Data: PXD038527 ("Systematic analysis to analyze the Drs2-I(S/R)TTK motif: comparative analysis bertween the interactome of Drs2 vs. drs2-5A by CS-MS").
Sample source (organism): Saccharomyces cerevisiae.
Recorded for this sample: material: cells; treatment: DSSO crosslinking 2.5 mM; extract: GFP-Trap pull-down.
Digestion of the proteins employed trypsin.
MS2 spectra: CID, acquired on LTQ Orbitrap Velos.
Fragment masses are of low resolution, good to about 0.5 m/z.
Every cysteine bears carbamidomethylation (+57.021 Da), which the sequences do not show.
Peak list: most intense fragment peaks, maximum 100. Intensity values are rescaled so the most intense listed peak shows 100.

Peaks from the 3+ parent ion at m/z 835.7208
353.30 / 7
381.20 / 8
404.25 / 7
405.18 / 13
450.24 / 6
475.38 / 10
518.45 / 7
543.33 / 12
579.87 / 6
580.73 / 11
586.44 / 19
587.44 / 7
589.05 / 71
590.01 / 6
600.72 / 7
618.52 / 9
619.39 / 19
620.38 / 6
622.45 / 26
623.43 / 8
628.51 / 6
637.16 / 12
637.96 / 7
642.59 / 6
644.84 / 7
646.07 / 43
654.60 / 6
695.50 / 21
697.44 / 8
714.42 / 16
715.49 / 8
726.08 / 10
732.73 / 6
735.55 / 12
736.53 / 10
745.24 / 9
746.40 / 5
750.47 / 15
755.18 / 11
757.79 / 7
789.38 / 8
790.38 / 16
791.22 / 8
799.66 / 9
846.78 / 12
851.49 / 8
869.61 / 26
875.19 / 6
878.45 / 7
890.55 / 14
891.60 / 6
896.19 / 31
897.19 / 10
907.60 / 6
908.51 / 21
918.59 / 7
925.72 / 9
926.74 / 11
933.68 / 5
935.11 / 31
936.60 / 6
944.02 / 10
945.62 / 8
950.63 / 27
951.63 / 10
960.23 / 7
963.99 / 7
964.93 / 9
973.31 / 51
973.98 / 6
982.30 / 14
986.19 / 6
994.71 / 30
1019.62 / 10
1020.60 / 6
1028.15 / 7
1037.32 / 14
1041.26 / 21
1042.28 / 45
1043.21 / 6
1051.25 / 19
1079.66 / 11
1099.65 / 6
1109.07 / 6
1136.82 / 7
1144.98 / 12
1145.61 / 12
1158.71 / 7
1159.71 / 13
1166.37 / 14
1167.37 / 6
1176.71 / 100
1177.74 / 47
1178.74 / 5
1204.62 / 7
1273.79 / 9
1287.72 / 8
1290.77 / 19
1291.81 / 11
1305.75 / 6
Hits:
#1 VVSEQPNSSLYTYEGTMTLN[Deamidated]DR [probable]
Mods: deamidation on N20
Molecular formula: C106H165N27O41S
Calculated monoisotopic mass: 2504.1377 Da
Matched intensity: 30%
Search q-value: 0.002
Protein: Phospholipid-transporting ATPase DRS2 (DRS2, P39524)
Location: 370-391
Species: Saccharomyces cerevisiae
Precursor neutral mass: 2504.141 Da
Order not fixed by the main ion series: V1-Q5, N7-S9, L10-Y11, Y13-E14, N20-D21
Matched peaks: 1042.28 is b19-H2O++, 935.11 is b17-H2O++, 994.71 is b18++, 622.45 is b6-H2O, 869.61 is b16-H2O++, 908.51 is y8, 619.39 is y5, 1051.25 is b19++, 750.47 is y6, 1166.37 is b21++, 890.55 is y8-H2O, 982.30 is y17++, 405.18 is y3, 543.33 is b5, 944.02 is b17++, 1019.62 is y9-H2O, 726.08 is b13-H2O++, 799.66 is b14++, 1287.72 is b12-H2O, 789.38 is y13++, 851.49 is y7, 518.45 is y4, 878.45 is b16++, 1204.62 is b11, 620.38 is y5 13C, 891.60 is y8-H2O 13C, 1305.75 is b12, 933.68 is y16++